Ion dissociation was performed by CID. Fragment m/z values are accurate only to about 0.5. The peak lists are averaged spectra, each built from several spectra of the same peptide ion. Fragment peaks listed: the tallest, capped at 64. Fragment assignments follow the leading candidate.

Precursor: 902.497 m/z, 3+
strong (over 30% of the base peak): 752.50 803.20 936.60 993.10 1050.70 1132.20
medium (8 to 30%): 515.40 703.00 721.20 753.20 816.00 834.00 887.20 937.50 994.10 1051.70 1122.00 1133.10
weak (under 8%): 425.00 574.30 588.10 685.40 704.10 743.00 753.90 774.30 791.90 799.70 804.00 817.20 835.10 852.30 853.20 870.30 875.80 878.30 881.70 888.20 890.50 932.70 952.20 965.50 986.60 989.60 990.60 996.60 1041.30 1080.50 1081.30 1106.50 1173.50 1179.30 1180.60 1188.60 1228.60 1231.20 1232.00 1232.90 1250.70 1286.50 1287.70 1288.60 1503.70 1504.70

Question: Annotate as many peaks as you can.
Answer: 515.40 = y5, 965.50 = y9, 1080.50 = y10 +D, 1250.70 = y12 +AV, 1503.70 = y15 +PGV, 752.50 = y15(2+), 803.20 = y16(2+) +T, 936.60 = y19(2+) +APV, 993.10 = y20(2+) +I, 1050.70 = y21(2+) +D, 1132.20 = y22(2+) +Y, 1188.60 = y23(2+) +L, 1232.00 = y24(2+) +S, 721.20 = b6, 834.00 = b7 +I, 425.00 = b4-H2O, 588.10 = b5-H2O, 703.00 = b6-H2O, 887.20 = b8-H2O, 704.10 = b6-H2O 13C, 835.10 = b7 13C, 888.20 = b8-H2O 13C, 1081.30 = y10 13C

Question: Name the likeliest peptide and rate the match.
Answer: ELSLYDIAPVTPGVAVDLSHIPTAVK
Chance of being right: 99%

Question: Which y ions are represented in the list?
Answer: y5, y9, y10, y12, y15, y16, y19, y20, y21, y22, y23 and y24.

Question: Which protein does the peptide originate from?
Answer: Malate dehydrogenase (mdh, P61889), residues 29 to 54.

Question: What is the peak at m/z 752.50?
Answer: You are looking at y15(2+) at m/z 752.50, which corresponds to the last 15 residues (PGVAVDLSHIPTAVK), charge 2+.